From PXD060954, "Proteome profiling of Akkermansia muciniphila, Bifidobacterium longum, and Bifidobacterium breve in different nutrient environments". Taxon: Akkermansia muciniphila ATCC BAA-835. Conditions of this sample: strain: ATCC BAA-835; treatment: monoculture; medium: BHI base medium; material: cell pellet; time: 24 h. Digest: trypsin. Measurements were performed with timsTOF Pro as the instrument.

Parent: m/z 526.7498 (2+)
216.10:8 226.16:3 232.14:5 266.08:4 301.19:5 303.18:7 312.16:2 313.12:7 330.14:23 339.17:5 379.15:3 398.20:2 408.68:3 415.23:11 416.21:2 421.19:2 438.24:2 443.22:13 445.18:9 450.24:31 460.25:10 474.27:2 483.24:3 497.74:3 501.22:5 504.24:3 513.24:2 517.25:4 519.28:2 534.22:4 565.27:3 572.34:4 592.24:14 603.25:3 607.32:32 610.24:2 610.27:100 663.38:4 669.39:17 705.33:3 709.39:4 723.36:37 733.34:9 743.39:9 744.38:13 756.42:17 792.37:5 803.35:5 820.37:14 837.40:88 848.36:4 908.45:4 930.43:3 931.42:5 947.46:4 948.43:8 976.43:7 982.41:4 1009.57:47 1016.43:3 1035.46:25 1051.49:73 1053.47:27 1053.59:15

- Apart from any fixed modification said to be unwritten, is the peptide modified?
  Yes: carbamidomethylation on C5.

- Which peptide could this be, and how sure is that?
  SQNIC[+57.0215]FAGR
Certainty: 0.99
Also possible: none found

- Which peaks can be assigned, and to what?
  610.27 is y5, 837.40 is y7, 723.36 is y6, 450.24 is y4, 330.14 is b3, 820.37 is y7-NH3, 443.22 is b4, 415.23 is a4, 216.10 is b2, 948.43 is y8-NH3, 303.18 is y3, 313.12 is b3-NH3, 803.35 is b7-H2O, 232.14 is y2, 603.25 is b5, 421.19 is internal IC[+57.0215]F

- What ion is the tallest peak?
  The peak at m/z 610.27 is assigned to y5, which represents the last 5 residues (CFAGR), charge 1+.

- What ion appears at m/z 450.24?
  The signal at m/z 450.24 corresponds to y4, namely the last 4 residues (FAGR), charge 1+.